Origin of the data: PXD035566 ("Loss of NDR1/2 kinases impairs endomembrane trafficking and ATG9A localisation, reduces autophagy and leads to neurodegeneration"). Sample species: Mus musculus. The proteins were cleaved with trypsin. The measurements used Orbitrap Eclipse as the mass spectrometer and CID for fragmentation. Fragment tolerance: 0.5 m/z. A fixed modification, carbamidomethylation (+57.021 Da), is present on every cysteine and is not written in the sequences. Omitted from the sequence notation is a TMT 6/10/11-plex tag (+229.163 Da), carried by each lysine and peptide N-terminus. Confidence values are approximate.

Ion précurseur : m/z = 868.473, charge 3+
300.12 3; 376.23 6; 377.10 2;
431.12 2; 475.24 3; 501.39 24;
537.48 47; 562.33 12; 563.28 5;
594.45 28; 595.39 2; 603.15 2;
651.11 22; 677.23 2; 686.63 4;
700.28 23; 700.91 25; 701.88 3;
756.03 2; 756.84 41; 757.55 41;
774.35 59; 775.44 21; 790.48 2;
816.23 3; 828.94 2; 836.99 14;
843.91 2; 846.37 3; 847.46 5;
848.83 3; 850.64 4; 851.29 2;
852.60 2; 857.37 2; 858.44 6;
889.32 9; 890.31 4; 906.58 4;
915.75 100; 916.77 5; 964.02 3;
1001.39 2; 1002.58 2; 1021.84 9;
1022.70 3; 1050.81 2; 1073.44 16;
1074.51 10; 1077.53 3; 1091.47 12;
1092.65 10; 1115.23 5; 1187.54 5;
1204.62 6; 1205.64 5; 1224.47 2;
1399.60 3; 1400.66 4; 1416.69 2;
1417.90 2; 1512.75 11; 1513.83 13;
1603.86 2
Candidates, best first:
- GRISVGSDADLVIW[Oxidation]DPDSVK: highly likely
Modified residues: oxidation on W14 | Monoisotopic mass: 2602.4008 Da | Bond coverage: 11 of 19 | From protein: Dihydropyrimidinase-related protein 2 (Dpysl2, O08553) | Protein positions: 399-418 | Protein's organism: Mus musculus | Order not fixed by the main ion series: G1-D8, A9-D10
Peak identities: 376.23 y1, 377.10 y1 M+1, 475.24 y2, 501.39 b8²⁺, 562.33 y3, 563.28 y3 M+1, 594.45 b10²⁺, 651.11 b11²⁺, 677.23 y4, 756.84 b13²⁺, 774.35 y5, 775.44 y5 M+1, 889.32 y6, 890.31 y6 M+1, 906.58 b15-H2O²⁺, 915.75 b15²⁺, 964.02 b16²⁺, 1001.39 b8, 1002.58 b8 M+1, 1021.84 b17²⁺, 1073.44 y7-H2O, 1074.51 y7-H2O M+1, 1091.47 y7, 1092.65 y7 M+1, 1204.62 y8, 1205.64 y8 M+1, 1399.60 b12, 1416.69 y10, 1512.75 b13, 1513.83 y11-H2O